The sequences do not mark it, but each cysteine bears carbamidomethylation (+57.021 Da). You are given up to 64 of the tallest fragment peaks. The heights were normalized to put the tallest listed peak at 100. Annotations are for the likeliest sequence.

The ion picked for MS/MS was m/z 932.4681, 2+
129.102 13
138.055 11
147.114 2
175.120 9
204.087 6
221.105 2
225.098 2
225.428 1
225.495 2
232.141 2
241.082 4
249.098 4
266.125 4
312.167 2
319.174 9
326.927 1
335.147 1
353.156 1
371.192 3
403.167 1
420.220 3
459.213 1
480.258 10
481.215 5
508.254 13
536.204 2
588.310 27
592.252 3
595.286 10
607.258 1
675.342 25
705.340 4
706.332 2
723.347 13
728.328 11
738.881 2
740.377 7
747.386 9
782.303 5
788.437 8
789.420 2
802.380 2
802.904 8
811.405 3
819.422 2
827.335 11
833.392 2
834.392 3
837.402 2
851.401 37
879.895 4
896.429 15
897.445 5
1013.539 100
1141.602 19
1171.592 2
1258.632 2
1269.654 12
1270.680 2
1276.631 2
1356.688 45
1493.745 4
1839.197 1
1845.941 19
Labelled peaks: 175.120 = y1 +R | 232.141 = y2 +G | 319.174 = y3 +S | 420.220 = y4 +T | 588.310 = y6 +PA | 675.342 = y7 +S | 1013.539 = y10 +PQL | 1141.602 = y11 +Q | 1269.654 = y12 +Q | 1356.688 = y13 +S | 1493.745 = y14 +H | 811.405 = y15^2+ +Q | 371.192 = b3 +LEQ | 508.254 = b4 +H | 595.286 = b5 +S | 723.347 = b6 +Q | 851.401 = b7 +Q | 1276.631 = b11 | 705.340 = b6-18 | 833.392 = b7-18 | 1171.592 = b10-18 | 1258.632 = b11-18 | 480.258 = a4 | 225.098 = internal HS | 266.125 = internal QH | 335.147 = internal QHS-18 | 353.156 = internal QHS | 481.215 = internal QHSQ
Assignment: LEQHSQQPQLSPATSGR
Assignment confidence: near certain, 99%
Modifications: none
Chemical formula: C77H126N26O28
Theoretical neutral mass: 1862.9235 Da
Cleavages seen: 12 of 16
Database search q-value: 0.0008
From protein: Torsin-1A-interacting protein 1 (Tor1aip1, Q921T2)
Location: 130-146
Species: Mus musculus
Observed mass: 1862.922 Da

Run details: Species sampled: Mus musculus. Recorded for this sample: strain: NOD; material: pancreatic islets. The protease used was trypsin. Run on timsTOF. The peak lists were processed by MaxQuant, which moves fragments of known charge to their 1+ m/z.